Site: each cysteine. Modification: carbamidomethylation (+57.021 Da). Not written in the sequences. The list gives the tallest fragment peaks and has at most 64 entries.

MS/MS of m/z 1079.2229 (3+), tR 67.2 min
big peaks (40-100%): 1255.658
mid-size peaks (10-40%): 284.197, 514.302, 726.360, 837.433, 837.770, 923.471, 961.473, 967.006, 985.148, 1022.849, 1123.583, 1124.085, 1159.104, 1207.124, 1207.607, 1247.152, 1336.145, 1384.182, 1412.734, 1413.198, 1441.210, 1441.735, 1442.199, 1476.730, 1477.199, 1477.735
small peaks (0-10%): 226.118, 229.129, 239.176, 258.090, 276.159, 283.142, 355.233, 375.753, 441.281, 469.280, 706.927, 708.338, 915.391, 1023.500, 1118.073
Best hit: VALAGGPCPPASGPASGPVSGPPVERPPLATDEK
Posterior probability: 60%
Could also be: something unlisted (40%)
Ion assignments: 226.118 (int. GPA); 258.090 (int. PC); 276.159 (y2); 283.142 (int. AGGP); 284.197 (b3); 355.233 (b4); 441.281 (a6); 469.280 (b6); 726.360 (b8); 967.006 (y19 2+); 1207.124 (y25 2+); 1255.658 (y26 2+); 1384.182 (y28 2+); 1441.210 (y30 2+); 1476.730 (y31 2+)

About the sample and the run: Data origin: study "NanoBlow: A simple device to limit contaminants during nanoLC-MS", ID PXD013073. Sample origin: Mus musculus. Recorded for this sample: material: brain tryptic digest; dose: 100 ng peptide injected. The protein sample was treated with trypsin for digestion. Recorded with HCD fragmentation (instrument: Q Exactive).